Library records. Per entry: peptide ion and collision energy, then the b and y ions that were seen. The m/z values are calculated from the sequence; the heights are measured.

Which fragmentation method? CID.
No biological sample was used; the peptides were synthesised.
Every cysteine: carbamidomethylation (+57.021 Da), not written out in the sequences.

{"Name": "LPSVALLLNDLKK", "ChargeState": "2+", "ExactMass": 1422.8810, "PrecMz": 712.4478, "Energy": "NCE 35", "mz": [211.144, 275.208, 298.176, 365.727, 388.292, 397.245, 422.269, 468.282, 478.811, 503.319, 514.329, 581.366, 607.379, 617.362, 639.395, 655.906, 694.450, 730.446, 807.534, 843.530, 921.577, 956.614, 1027.651, 1036.604, 1126.719, 1149.688, 1213.751, 1277.783, 1310.804], "intensity": [2, 5, 7, 1, 13, 7, 3, 16, 1, 8, 4, 22, 22, 36, 1, 100, 30, 55, 8, 62, 4, 55, 58, 18, 10, 9, 24, 11, 2], "ann": ["b2", "y2", "b3", "y6++", "y3", "b4", "y7++", "b5", "y8++", "y4", "y9++", "b6", "y11++", "y5", "b12++", "y12++", "b7", "y6", "b8", "y7", "b9", "y8", "y9", "b10", "y10", "b11", "y11", "b12", "y12"]}

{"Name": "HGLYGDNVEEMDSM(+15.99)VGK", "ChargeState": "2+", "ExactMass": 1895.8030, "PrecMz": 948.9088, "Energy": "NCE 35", "mz": [303.203, 308.172, 450.238, 471.235, 493.222, 521.215, 528.257, 537.270, 557.744, 623.264, 643.283, 652.297, 680.777, 685.284, 713.795, 724.293, 757.326, 783.338, 795.327, 797.811, 847.345, 851.869, 856.395, 875.856, 880.379, 912.380, 985.437, 1041.423, 1114.480, 1140.491, 1245.521, 1254.534, 1360.547, 1369.561, 1426.583, 1447.579, 1589.646, 1594.615, 1693.683, 1702.730, 1750.705, 1759.751], "intensity": [6, 10, 5, 19, 1, 1, 8, 53, 3, 1, 57, 18, 1, 3, 2, 6, 15, 32, 13, 9, 1, 7, 48, 5, 15, 39, 43, 46, 47, 17, 36, 67, 100, 12, 56, 11, 56, 12, 25, 36, 12, 16], "ann": ["y3", "b3", "y4", "b4", "b9++", "y9++", "b5", "y5", "b10++", "b11++", "b6", "y6", "b12++", "y12++", "y13++", "b13++", "b7", "y7", "y14++", "b14++", "b15++", "y15++", "b8", "b16++", "y16++", "y8", "b9", "y9", "b10", "y10", "b11", "y11", "b12", "y12", "y13", "b13", "y14", "b14", "b15", "y15", "b16", "y16"]}

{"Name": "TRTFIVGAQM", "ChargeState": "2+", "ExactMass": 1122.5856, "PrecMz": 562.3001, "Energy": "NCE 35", "mz": [258.156, 278.117, 310.182, 349.154, 359.204, 359.716, 388.227, 406.175, 423.745, 487.775, 505.244, 506.272, 618.328, 619.356, 718.425, 765.396, 775.446, 846.483, 866.444, 974.542], "intensity": [6, 24, 1, 3, 2, 2, 9, 34, 42, 53, 44, 17, 9, 56, 100, 2, 11, 45, 10, 19], "ann": ["b2", "y2", "b5++", "y3", "b3", "b6++", "b7++", "y4", "b8++", "b9++", "y5", "b4", "y6", "b5", "b6", "y7", "b7", "b8", "y8", "b9"]}

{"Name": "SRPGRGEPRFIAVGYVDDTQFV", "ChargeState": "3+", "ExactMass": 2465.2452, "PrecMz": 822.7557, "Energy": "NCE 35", "mz": [244.140, 265.155, 277.662, 306.172, 341.193, 370.694, 393.213, 398.215, 419.220, 494.261, 497.270, 554.316, 570.805, 609.288, 611.337, 627.347, 662.865, 712.399, 724.315, 740.380, 837.433, 863.944, 871.976, 929.490, 987.003, 993.534, 1043.468, 1063.537, 1101.556, 1112.063, 1140.602, 1142.536, 1190.114, 1213.573, 1423.792, 1473.726, 1726.880, 1912.944], "intensity": [3, 10, 3, 6, 1, 55, 1, 3, 3, 12, 16, 4, 13, 5, 10, 11, 6, 20, 13, 13, 3, 23, 25, 100, 79, 2, 9, 3, 67, 64, 17, 5, 6, 3, 2, 1, 20, 1], "ann": ["b2", "y2", "b5++", "b6++", "b3", "b7++", "y3", "b4", "b8++", "y4", "b9++", "b5", "b10++", "y5", "b6", "b11++", "b12++", "b13++", "y6", "b7", "b8", "y15++", "b16++", "b17++", "b18++", "b9", "y9", "y19++", "b20++", "y20++", "b10", "y10", "y21++", "y11", "b13", "y13", "y15", "y17"]}